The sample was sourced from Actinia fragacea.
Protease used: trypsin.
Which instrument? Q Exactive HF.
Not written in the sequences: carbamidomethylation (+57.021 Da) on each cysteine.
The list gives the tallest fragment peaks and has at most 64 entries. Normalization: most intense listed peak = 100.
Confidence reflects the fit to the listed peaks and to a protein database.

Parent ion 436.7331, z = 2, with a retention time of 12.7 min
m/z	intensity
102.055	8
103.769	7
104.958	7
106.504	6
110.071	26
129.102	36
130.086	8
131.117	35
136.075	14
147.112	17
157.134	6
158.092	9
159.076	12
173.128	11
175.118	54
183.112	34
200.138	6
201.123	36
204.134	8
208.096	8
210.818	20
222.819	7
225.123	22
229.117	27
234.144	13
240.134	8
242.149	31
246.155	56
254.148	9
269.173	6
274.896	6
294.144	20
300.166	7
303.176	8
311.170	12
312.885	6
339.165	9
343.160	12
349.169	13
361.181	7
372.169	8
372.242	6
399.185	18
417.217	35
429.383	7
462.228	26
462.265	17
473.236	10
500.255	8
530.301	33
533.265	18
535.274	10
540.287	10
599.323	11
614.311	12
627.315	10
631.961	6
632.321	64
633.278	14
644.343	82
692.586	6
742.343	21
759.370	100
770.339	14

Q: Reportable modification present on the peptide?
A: No, none.

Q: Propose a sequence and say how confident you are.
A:
  LDNLNQR - 99%

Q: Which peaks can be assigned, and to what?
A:
- y6, 759.370
- y5, 644.343
- y1, 175.118
- a2, 201.123
- y3, 417.217
- y4, 530.301
- b2, 229.117
- y6-NH3, 742.343
- b3, 343.160
- y5-NH3, 627.315
- y1-NH3, 158.092
- y2, 303.176

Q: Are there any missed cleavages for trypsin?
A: No.

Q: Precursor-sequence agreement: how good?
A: Taking 436.7329 as the calculated m/z, the error equals +0.5 ppm.

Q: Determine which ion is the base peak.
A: You are looking at y6 at m/z 759.370, which corresponds to the last 6 residues (DNLNQR), charge 1+.